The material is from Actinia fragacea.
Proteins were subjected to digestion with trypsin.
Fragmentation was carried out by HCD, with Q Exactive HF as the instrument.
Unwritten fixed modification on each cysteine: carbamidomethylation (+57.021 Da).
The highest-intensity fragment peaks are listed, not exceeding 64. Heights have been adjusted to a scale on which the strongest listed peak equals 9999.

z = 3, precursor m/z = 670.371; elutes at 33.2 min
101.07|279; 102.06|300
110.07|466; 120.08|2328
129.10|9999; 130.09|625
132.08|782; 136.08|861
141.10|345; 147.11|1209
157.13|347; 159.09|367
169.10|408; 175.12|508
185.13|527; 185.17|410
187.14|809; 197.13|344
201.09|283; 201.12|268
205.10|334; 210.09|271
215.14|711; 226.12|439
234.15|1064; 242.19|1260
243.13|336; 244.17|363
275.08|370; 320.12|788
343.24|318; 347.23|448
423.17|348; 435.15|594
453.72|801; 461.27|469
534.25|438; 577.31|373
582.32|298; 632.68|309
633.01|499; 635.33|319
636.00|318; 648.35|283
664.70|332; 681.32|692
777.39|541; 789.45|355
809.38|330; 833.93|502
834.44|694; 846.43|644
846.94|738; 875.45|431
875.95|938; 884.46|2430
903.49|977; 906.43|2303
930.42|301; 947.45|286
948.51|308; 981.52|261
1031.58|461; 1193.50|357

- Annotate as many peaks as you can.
  y_1+: 147.11
y_2+: 234.15
y_3+: 347.23
y_4+: 461.27
y_7+: 789.45
y_8+: 903.49
y_9+: 1031.58
y_11++: 648.35
y_13++: 777.39
y_14++: 833.93
y_15++: 884.46
y_16++: 948.51
y_16+++: 632.68
b_2+: 242.19
b_3+: 343.24
y_1-H2O+: 129.10
y_1-NH3+: 130.09
y_15-H2O++: 875.45
y_15-NH3++: 875.95
imm E: 102.06
imm Y: 136.08
y_16+++ iso1: 633.01
y_14++ iso1: 834.44

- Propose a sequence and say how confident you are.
  LKTLEETYKNTNLNLSK
Posterior probability: 99%